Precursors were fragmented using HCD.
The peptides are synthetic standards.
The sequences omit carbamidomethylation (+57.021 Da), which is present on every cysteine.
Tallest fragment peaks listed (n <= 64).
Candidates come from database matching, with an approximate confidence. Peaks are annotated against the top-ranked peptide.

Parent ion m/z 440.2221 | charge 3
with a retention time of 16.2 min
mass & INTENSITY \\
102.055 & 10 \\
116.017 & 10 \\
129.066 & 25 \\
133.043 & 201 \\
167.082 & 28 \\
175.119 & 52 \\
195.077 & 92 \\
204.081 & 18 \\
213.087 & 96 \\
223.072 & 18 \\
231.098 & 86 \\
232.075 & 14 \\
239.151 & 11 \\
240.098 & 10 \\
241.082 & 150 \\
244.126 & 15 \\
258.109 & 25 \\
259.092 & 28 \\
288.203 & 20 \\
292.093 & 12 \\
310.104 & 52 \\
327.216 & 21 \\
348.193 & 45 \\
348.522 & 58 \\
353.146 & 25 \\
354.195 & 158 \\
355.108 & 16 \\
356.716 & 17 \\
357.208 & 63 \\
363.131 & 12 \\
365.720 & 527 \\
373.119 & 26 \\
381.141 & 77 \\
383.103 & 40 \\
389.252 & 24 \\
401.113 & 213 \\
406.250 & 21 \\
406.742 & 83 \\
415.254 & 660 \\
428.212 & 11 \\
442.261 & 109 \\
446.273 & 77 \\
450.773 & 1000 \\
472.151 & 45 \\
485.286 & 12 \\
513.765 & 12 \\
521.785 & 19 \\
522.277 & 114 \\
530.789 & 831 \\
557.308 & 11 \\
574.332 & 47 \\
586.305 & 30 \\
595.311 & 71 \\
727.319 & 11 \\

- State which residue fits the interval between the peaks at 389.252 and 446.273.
  The spacing of 57.021 matches glycine (G), whose residue mass is 57.021.

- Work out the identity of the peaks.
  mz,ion
102.055,a1+
133.043,immonium C(cam)
175.119,y1+
204.081,internal-CA-CO
231.098,a2+
232.075,internal-CA
241.082,b2-H2O+
259.092,b2+
288.203,y2+
327.216,internal-AVR
354.195,y9+++
356.716,y6-H2O++
357.208,y6-NH3++
365.720,y6++
389.252,y3+
401.113,b3-H2O+
406.250,y7-H2O++
406.742,y7-NH3++
415.254,y7++
442.261,y8-NH3++
446.273,y4+
450.773,y8++
472.151,b4-H2O+
521.785,y9-H2O++
522.277,y9-NH3++
530.789,y9++
557.308,y5-NH3+
574.332,y5+
586.305,y10-H2O++
595.311,y10++
727.319,b6-H2O+

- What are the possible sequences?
  EECAVRQGTLR (confidence 99%)